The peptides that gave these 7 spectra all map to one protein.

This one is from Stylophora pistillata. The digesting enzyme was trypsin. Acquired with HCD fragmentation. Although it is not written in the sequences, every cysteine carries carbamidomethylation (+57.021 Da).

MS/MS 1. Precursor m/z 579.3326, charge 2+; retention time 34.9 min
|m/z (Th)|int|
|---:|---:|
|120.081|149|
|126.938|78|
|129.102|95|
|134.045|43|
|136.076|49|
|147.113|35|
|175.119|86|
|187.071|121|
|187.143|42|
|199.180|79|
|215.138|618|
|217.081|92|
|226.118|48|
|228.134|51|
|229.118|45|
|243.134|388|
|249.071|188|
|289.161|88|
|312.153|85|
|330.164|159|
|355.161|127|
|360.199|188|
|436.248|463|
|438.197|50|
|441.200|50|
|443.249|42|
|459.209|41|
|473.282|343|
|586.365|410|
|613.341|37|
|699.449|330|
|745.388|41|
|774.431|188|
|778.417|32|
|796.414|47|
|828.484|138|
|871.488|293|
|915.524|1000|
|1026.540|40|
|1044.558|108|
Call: LESELILANR
Posterior probability: 0.99
Peak assignments: y1 = 175.119 | a2 = 215.138 | internal ES = 217.081 | b2 = 243.134 | y2 = 289.161 | b3-H2O = 312.153 | b3 = 330.164 | y3 = 360.199 | b4-H2O = 441.200 | internal SELI = 443.249 | b4 = 459.209 | y4 = 473.282 | y5 = 586.365 | y6 = 699.449 | y7 = 828.484 | y8 = 915.524 | y9-H2O = 1026.540 | y9 = 1044.558

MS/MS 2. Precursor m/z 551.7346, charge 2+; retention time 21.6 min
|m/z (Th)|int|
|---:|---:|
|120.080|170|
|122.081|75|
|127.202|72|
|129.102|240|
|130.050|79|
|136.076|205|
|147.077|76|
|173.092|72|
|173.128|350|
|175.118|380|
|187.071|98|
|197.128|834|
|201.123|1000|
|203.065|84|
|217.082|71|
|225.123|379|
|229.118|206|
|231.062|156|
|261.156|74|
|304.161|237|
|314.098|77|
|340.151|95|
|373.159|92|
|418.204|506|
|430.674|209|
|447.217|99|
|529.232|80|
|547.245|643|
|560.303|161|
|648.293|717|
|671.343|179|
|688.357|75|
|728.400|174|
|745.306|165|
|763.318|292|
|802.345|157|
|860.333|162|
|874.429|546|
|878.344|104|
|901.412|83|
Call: [Gln->pyro-Glu]-QLDDTENER
Posterior probability: 0.99
Peak assignments: y1 = 175.118 | a2 = 197.128 | internal LD-CO = 201.123 | internal DD-CO = 203.065 | internal DT = 217.082 | b2 = 225.123 | internal LD = 229.118 | internal DD = 231.062 | y2 = 304.161 | b3 = 340.151 | y6-H2O++ = 373.159 | y3 = 418.204 | y7-H2O++ = 430.674 | y4-H2O = 529.232 | y4 = 547.245 | y5 = 648.293 | y6-H2O = 745.306 | y6 = 763.318 | y7-H2O = 860.333 | y7 = 878.344

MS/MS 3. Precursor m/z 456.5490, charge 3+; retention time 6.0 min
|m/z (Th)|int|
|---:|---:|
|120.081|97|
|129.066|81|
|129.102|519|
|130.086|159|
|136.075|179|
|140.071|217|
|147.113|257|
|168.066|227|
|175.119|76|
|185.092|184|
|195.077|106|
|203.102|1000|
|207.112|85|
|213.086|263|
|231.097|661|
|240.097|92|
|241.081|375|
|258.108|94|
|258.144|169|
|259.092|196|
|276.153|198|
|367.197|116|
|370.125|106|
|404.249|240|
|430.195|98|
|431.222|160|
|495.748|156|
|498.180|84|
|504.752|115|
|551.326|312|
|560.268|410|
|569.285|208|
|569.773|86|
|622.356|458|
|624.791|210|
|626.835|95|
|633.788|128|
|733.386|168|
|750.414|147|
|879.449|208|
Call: TEEEEQAFKEK
Posterior probability: 0.99
Peak assignments: immonium F = 120.081 | y1-H2O = 129.102 | y1-NH3 = 130.086 | y1 = 147.113 | a2 = 203.102 | b2-H2O = 213.086 | b2 = 231.097 | internal EQ-H2O = 240.097 | internal EE-H2O = 241.081 | internal EQ = 258.108 | y2-H2O = 258.144 | internal EE = 259.092 | y2 = 276.153 | y6-NH3++ = 367.197 | y3 = 404.249 | y7-H2O++ = 431.222 | y8-H2O++ = 495.748 | y8++ = 504.752 | y4 = 551.326 | y9-H2O++ = 560.268 | y9++ = 569.285 | y5 = 622.356 | y10-H2O++ = 624.791 | y10++ = 633.788 | y6-NH3 = 733.386 | y6 = 750.414 | y7 = 879.449

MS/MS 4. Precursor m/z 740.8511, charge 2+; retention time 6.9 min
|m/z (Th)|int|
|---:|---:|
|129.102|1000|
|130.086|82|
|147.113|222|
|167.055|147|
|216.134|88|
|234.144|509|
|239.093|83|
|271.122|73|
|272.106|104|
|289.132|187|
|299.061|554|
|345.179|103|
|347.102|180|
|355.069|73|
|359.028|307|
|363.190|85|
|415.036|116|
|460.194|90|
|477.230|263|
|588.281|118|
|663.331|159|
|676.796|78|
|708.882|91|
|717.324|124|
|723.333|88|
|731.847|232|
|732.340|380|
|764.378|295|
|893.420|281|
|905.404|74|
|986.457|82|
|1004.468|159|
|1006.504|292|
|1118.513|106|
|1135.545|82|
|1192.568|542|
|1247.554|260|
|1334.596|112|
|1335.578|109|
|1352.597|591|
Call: KCGELETSVNESK
Posterior probability: 0.99
Peak assignments: y1-H2O = 129.102 | y1-NH3 = 130.086 | y1 = 147.113 | y2-H2O = 216.134 | y2 = 234.144 | b2-H2O = 271.122 | b2-NH3 = 272.106 | b2 = 289.132 | y3-H2O = 345.179 | internal CGE = 347.102 | y3 = 363.190 | y4 = 477.230 | b5 = 588.281 | y6 = 663.331 | b6 = 717.324 | precursor-H2O++ = 731.847 | precursor-NH3++ = 732.340 | y7 = 764.378 | y8 = 893.420 | b8 = 905.404 | b9-H2O = 986.457 | b9 = 1004.468 | y9 = 1006.504 | b10 = 1118.513 | y10 = 1135.545 | y11 = 1192.568 | b11 = 1247.554 | b12 = 1334.596 | y12-NH3 = 1335.578 | y12 = 1352.597

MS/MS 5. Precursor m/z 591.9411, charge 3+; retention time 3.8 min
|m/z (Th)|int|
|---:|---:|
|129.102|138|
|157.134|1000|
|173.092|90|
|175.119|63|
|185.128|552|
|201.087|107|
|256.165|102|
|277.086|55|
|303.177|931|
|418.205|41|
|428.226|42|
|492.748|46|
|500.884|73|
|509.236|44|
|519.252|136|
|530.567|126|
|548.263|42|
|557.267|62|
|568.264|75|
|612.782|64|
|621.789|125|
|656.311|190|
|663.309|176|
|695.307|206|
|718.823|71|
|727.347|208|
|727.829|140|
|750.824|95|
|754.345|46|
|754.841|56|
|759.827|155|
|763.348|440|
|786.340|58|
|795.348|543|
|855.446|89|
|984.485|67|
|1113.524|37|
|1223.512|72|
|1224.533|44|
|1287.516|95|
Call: ALAEM[Oxidation]EEEKAHTDQR
Posterior probability: 0.99
Peak assignments: a2 = 157.134 | internal AE-CO = 173.092 | y1 = 175.119 | b2 = 185.128 | internal AE = 201.087 | b3 = 256.165 | internal EM[Oxidation] = 277.086 | y2 = 303.177 | y3 = 418.205 | y7++ = 428.226 | y8++ = 492.748 | y4 = 519.252 | y13+++ = 530.567 | y9-H2O++ = 548.263 | y9++ = 557.267 | y14+++ = 568.264 | y10-H2O++ = 612.782 | y10++ = 621.789 | y5 = 656.311 | y11-CH4SO++ = 663.309 | y11++ = 695.307 | y6 = 727.347 | y12-CH4SO++ = 727.829 | y12-H2O++ = 750.824 | y12++ = 759.827 | y13-CH4SO++ = 763.348 | y13-H2O++ = 786.340 | y13++ = 795.348 | y7 = 855.446 | y8 = 984.485 | y9 = 1113.524

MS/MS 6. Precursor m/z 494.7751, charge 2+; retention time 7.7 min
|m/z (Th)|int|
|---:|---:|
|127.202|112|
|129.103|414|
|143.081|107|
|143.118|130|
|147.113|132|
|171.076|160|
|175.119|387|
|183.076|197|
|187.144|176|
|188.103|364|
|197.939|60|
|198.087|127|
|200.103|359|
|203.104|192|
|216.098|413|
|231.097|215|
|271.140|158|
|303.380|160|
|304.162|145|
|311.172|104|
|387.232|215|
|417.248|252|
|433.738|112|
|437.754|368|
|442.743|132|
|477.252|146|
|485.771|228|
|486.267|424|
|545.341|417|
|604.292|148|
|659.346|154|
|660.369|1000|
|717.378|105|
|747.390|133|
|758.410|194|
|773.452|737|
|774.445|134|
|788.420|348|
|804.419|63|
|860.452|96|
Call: NTLDKIER
Posterior probability: 0.99
Peak assignments: y1 = 175.119 | a2 = 188.103 | b2-H2O = 198.087 | b2 = 216.098 | y2 = 304.162 | b3-H2O = 311.172 | y6++ = 387.232 | y3 = 417.248 | y7++ = 437.754 | precursor-H2O++ = 485.771 | y4 = 545.341 | y5 = 660.369 | y6 = 773.452

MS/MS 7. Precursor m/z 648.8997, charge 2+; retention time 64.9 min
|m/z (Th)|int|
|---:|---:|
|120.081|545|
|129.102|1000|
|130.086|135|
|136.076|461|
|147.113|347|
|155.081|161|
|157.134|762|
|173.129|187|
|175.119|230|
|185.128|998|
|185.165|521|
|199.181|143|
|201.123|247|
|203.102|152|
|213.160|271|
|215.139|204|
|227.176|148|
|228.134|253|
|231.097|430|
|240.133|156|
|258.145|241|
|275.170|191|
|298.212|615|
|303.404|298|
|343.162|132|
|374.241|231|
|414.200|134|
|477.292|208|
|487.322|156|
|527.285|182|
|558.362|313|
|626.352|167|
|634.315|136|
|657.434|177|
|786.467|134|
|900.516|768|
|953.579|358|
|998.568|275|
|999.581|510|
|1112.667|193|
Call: AILVNEVAIVQK
Posterior probability: 0.99
Peak assignments: y1-H2O = 129.102 | y1-NH3 = 130.086 | y1 = 147.113 | a2 = 157.134 | b2 = 185.128 | internal LV-CO = 185.165 | internal IL-CO = 199.181 | internal LV = 213.160 | internal IL = 227.176 | internal VQ = 228.134 | y2-NH3 = 258.145 | y2 = 275.170 | b3 = 298.212 | internal VNE = 343.162 | y3 = 374.241 | internal NEVA = 414.200 | y4 = 487.322 | y5 = 558.362 | y6 = 657.434 | y7 = 786.467 | y8 = 900.516 | y9 = 999.581 | y10 = 1112.667

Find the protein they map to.
Rootletin (CROCC, A0A2B4S4W2).